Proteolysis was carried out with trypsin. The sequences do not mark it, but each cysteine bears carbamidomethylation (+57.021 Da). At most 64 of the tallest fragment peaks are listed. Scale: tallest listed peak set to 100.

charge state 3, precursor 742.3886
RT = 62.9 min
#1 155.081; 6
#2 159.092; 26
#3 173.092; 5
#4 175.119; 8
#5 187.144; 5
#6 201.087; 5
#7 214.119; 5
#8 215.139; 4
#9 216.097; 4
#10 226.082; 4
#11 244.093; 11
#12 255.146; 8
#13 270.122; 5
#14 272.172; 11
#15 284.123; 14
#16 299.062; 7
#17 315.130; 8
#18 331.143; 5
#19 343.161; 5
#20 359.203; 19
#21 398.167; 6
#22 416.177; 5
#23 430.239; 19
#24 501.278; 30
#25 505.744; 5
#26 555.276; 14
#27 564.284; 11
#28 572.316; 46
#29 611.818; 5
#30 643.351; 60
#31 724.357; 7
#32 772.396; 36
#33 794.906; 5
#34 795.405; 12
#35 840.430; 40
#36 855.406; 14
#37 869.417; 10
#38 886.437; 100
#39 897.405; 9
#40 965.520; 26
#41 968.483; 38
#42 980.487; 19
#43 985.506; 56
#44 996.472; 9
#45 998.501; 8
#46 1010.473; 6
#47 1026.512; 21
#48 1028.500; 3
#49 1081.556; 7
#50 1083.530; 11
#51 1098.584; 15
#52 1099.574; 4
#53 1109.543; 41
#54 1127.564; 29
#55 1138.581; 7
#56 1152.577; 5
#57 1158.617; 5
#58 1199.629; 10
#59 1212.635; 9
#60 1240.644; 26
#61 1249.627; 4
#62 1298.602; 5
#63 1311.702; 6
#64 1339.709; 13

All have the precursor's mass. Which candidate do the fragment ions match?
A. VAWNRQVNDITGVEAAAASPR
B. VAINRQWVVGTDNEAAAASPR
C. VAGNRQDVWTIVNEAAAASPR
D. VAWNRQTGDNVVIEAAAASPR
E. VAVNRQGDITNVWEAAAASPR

C - VAGNRQDVWTIVNEAAAASPR. The counts of b and y ions that match are 9 for A, 10 for B, 18 for C, 9 for D and 9 for E.

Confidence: 99%
Peak identities: 886.44 = y9; 643.35 = y7; 985.51 = y10; 572.32 = y6; 1109.54 = b10-H2O; 840.43 = b8; 968.48 = y10-NH3; 772.40 = y8; 501.28 = y5; 1127.56 = b10; 159.09 = W immonium; 1240.64 = b11; 1026.51 = b9; 359.20 = y3; 430.24 = y4; 1098.58 = y11; 555.28 = b10-H2O 2+; 1339.71 = b12; 272.17 = y2; 564.28 = b10 2+; 244.09 = int. QD; 869.42 = y9-NH3; 1199.63 = y12; 255.15 = y2-NH3; 175.12 = y1; 315.13 = int. NEA; 1081.56 = y11-NH3; 173.09 = int. EA-CO; 343.16 = int. QDV; 201.09 = int. EA; 214.12 = int. VN; 611.82 = b11-H2O 2+; 187.14 = int. TI-CO; 215.14 = int. TI; 216.10 = int. QD-CO